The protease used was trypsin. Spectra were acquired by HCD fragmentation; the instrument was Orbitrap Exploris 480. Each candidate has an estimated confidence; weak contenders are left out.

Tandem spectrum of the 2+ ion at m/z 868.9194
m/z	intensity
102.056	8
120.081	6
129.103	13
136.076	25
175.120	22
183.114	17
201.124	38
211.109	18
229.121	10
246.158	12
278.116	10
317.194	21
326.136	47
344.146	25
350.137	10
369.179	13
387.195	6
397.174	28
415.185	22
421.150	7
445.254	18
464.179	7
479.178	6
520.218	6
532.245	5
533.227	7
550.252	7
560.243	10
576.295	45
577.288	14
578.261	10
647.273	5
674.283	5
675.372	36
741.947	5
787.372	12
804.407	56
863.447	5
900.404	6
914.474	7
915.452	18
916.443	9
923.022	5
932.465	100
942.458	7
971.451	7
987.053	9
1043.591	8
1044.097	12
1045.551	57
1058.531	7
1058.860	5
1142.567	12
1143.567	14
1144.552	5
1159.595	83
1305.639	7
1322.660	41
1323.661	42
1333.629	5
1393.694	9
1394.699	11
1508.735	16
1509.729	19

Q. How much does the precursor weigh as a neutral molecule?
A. The m/z less the proton mass (1.00728), all multiplied by 2, is 1735.824 Da.

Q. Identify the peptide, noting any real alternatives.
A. {"EVDAYNLQEVMQAAR": "confident, 99%"}

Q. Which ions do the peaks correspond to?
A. y1 175.120 | y2 246.158 | y3 317.194 | y4 445.254 | y5 576.295 | y7 804.407 | y8 932.465 | y9 1045.551 | y10 1159.595 | y11 1322.660 | y12 1393.694 | y13 1508.735 | b2 229.121 | b3 344.146 | b4 415.185 | y10-NH3 1142.567 | y11-NH3 1305.639 | b2-H2O 211.109 | b3-H2O 326.136 | b4-H2O 397.174 | b5-H2O 560.243 | b6-H2O 674.283 | b7-H2O 787.372 | a1 102.056 | a2 201.124 | YN internal 278.116 | DAY internal 350.137 | DAYN internal 464.179 | Y immonium 136.076 | y10-NH3 isotope 1143.567 | y11 isotope 1323.661 | y12 isotope 1394.699 | y13 isotope 1509.729